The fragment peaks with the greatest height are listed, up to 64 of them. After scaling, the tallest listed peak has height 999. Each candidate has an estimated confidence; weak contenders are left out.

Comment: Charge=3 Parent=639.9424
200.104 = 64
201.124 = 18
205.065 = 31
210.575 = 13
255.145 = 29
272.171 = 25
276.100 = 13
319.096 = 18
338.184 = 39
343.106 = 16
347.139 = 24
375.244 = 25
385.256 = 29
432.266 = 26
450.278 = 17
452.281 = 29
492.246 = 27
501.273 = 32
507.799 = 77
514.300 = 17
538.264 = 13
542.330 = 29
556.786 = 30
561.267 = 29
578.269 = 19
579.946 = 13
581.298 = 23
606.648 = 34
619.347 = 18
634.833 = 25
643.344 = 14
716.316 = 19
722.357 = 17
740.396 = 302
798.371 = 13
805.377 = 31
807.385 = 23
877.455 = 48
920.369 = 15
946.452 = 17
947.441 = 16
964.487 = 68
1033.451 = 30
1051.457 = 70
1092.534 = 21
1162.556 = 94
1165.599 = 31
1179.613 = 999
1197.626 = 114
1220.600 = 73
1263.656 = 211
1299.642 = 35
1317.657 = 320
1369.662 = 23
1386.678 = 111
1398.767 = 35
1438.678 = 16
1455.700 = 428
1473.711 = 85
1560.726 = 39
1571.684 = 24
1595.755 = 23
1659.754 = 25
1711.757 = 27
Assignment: AAGM[Oxidation]SS[Phospho]PGAQSHPEELPR
Match probability: 85%
Alternatives: AAGM[Oxidation]S[Phospho]SPGAQSHPEELPR (prob. 10%)
The fragments leave the site open.
Mods: oxidation on M4 and phosphorylation on S6; Mass error: -1.8 ppm; Bonds covered: 11 of 17; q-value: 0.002; Source protein: Unconventional myosin-IXb (MYO9B, Q13459); Protein's organism: Homo sapiens; Residues whose order the peaks leave open: A1-G3, S5-S6, G8-Q10, P17-R18
Peak annotations (first sequence): 272.17 is y2 +PR; 385.26 is y3 +L; 514.30 is y4 +E; 643.34 is y5 +E; 740.40 is y6 +P; 877.46 is y7 +H; 964.49 is y8 +S; 1220.60 is y11 +GAQ; 1317.66 is y12 +P; 1571.68 is y14 +SS[Phospho]; 200.10 is b3 +AAG; 347.14 is b4 +M[Oxidation]; 255.15 is y2-NH3; 538.26 is y9-NH3²⁺; 1299.64 is y12-H2O; 1386.68 is y13-H3PO4; 1473.71 is y14-H3PO4; 1711.76 is y16-CH4SO; 276.10 is int(AGM[Oxidation]); 578.27 is int(PGAQSH)

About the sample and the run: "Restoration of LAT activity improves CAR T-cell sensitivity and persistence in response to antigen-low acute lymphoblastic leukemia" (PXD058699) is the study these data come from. The sample is from Homo sapiens. The peptides come from proteins digested with trypsin. The peptides were measured on Q Exactive HF-X. Fragment m/z values are singly charged equivalents where a charge could be assigned, and as recorded otherwise.